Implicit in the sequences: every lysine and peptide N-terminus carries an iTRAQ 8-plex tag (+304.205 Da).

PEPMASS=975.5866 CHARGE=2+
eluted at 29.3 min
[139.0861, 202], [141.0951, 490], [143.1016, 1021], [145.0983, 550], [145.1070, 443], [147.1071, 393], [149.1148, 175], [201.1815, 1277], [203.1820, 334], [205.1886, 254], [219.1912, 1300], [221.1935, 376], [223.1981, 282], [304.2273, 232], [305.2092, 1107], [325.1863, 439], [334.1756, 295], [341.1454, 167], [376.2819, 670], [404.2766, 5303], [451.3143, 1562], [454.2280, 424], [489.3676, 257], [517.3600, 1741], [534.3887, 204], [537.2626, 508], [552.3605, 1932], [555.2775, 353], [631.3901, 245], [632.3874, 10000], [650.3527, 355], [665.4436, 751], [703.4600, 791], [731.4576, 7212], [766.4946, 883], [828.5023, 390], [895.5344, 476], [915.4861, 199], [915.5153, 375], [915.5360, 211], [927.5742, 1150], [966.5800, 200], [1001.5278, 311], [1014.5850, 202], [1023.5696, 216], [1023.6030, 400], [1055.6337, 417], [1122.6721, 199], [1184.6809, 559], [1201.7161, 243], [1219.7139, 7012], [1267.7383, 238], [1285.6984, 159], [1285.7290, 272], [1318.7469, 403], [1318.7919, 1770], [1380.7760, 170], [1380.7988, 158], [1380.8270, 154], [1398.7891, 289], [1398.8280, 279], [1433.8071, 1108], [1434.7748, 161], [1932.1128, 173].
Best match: VLDVPVQETITK
Probability correct: 99%
PTMs: only the fixed ones
Error: -3.7 ppm
Explained intensity: 80%
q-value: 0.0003
Protein: Prokaryotic stomatin (TEU_10960, A0A097QWE9)
Position in protein: 67-78
Taxon: Thermococcus eurythermalis
Residues the ladder does not order: none
Peak annotations: 632.39 b3+ | 731.46 b4+ | 1219.71 y8+ | 404.28 b1+ | 552.36 y2+ | 1318.79 y9+ | 517.36 b2+ | 451.31 y1+ | 927.57 b6+ | 1433.81 y10+ | 305.21 whole tag | 766.49 y4+ | 703.46 a4+ | 665.44 y3+ | 376.28 a1+ | 1184.68 b8+ | 895.53 y5+ | 325.19 internal PVQ | 454.23 internal PVQE | 1055.63 b7+ | 1023.60 y6+ | 828.50 b5+ | 555.28 internal PVQET | 1398.83 b10+ | 1285.73 b9+ | 489.37 a2+ | 1201.72 y8-H2O+ | 1267.74 b9-H2O+ | 966.58 prec-H2O++ | 1122.67 y7+ | 1380.80 b10-H2O+

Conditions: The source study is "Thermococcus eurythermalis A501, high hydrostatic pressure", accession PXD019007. The sample originates from Thermococcus eurythermalis. Sample conditions: strain: A501; material: cells; medium: Thermococcales rich medium; genome: CP008887-CP008888. The protease used was trypsin. Note that the instrument was TripleTOF 5600.